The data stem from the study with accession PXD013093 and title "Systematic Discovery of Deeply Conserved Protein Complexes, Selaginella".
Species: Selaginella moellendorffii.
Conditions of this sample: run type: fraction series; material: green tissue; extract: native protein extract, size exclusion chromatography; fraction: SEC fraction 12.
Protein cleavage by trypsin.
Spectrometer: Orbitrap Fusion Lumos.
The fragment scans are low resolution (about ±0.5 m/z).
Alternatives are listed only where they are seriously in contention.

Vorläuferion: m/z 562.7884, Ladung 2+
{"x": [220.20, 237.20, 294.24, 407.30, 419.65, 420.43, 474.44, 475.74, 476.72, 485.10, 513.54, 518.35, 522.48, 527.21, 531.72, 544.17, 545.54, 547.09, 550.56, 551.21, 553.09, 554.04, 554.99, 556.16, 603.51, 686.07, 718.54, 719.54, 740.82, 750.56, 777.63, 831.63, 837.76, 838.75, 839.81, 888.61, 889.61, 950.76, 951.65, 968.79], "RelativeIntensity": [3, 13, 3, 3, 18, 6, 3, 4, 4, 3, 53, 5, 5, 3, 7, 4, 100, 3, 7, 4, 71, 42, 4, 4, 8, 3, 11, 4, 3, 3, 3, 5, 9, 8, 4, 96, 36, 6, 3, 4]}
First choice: VHGLDEVAER [0.99]
Modified residues: none
Chemical formula: C47H77N15O17
Precursor mass error: +0.1 ppm
Matched intensity: 43%
Backbone bonds with an ion: 8 of 9
Measured neutral mass: 1123.562 Da
Fragment matches: {"474.44": "y4", "603.51": "y5", "718.54": "y6", "831.63": "y7", "888.61": "y8", "513.54": "y9++", "237.20": "b2", "294.24": "b3", "522.48": "b5", "750.56": "b7", "950.76": "b9", "719.54": "y6 13C", "889.61": "y8 13C", "951.65": "b9 13C"}